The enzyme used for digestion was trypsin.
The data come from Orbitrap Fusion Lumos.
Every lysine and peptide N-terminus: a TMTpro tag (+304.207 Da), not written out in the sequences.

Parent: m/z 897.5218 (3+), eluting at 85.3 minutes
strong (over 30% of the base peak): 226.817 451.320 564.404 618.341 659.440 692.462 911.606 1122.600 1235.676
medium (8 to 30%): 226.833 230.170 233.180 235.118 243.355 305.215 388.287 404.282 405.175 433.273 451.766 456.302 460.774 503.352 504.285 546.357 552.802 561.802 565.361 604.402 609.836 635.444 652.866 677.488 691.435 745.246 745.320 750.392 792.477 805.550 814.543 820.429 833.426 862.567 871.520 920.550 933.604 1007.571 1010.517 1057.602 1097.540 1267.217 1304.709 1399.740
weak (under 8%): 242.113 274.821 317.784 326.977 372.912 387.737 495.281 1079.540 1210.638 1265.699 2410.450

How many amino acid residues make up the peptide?
It has 17 residues.

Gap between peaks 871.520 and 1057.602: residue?
Subtraction gives 186.082, which matches the residue mass of tryptophan (W) (186.079).

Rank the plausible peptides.
QILPDWLTIEEHPHLLK, very high

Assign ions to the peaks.
451.320: y(1), 564.404: y(2), 911.606: y(5), 659.440: b(3), 433.273: b(1), 871.520: b(5), 677.488: y(3), 305.215: cleaved tag, 456.302: y(5)^2+, 546.357: b(2), 1057.602: b(6), 814.543: y(4)
Probably mixed in: VVTSTQSDIYSATVAGIGALK [z=3] - 503.352: b(2), 604.402: b(3), 635.444: y(3), 691.435: b(4), 692.462: y(4), 792.477: b(5), 805.550: y(5), 862.567: y(6), 933.604: y(7), 1007.571: b(7), 1122.600: b(8), 1235.676: b(9)